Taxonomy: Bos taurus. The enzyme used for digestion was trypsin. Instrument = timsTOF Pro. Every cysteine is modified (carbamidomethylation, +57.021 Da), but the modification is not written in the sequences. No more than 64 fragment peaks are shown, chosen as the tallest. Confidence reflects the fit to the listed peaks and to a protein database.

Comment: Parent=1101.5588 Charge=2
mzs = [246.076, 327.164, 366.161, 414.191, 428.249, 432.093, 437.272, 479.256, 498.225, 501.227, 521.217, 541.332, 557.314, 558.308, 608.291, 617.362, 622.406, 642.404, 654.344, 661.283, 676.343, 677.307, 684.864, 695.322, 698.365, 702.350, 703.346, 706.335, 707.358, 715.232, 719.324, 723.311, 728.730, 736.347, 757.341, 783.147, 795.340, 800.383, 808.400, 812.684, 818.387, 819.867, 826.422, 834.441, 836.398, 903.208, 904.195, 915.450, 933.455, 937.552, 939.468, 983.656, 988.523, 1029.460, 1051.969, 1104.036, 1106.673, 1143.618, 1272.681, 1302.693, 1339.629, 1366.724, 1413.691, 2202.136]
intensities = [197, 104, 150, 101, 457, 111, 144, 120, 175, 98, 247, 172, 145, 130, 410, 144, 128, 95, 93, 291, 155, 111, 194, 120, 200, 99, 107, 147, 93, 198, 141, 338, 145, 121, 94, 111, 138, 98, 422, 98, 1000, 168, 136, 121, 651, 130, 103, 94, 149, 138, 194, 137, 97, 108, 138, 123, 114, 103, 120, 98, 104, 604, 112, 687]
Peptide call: TTYLEDLPPLPEYELPPSK (0.90)
PTMs: none
Calculated monoisotopic mass: 2201.1144 Da
Mass error: -5.1 ppm
Explained intensity: 34%
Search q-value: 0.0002
Measured neutral mass: 2201.103 Da
Order not shown by the fragments: T1-Y3, L4-E5, P9-E14, P16-K19
Identified fragments:
mz,ion
366.161,b3
428.249,y4
541.332,y5
608.291,b5
695.322,a6
723.311,b6
818.387,b7-H2O
836.398,b7
915.450,b8-H2O
933.455,b8
1366.724,y12